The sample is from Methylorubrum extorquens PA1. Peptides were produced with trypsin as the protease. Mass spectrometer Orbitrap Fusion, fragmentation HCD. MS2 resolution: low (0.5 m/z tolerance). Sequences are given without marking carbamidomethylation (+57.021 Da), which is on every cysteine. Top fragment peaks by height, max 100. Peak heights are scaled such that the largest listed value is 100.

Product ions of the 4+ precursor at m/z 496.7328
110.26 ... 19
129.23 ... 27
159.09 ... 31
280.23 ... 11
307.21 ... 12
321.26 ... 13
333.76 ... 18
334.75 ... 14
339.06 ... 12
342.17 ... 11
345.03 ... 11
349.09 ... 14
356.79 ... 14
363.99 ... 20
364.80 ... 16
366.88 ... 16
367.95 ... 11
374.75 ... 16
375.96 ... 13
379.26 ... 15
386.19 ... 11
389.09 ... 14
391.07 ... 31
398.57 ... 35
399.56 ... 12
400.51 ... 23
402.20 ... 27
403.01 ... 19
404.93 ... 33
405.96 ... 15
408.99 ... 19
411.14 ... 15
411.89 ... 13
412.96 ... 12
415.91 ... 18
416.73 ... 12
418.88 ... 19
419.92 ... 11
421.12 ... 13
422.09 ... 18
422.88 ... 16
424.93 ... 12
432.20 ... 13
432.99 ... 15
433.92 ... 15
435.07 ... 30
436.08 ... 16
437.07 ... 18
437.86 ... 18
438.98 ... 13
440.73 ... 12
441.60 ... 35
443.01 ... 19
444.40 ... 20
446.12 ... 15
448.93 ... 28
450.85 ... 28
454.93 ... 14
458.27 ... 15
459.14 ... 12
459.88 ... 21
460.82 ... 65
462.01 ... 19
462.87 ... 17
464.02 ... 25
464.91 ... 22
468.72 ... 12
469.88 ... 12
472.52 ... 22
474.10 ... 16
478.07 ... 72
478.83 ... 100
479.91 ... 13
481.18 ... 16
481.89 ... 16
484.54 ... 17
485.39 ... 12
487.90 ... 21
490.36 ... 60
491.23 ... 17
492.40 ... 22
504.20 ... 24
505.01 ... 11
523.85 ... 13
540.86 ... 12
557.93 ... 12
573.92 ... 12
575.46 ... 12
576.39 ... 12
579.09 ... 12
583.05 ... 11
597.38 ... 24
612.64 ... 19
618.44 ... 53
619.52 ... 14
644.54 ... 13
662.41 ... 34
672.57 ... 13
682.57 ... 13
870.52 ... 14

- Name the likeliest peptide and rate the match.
  MTDRHASAHWEGDGKTGK, probability 90%

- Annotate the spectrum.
  460.82  b12+++
490.36  y5+
618.44  y17+++
398.57  b10+++
441.60  b11+++
662.41  y7+
159.09  imm. W
597.38  b10++
504.20  b4+ or b9++
110.26  imm. H
491.23  y5+ iso1
870.52  b8+
672.57  y13++
557.93  y10++

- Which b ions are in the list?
  b8, b10, b11 and b12.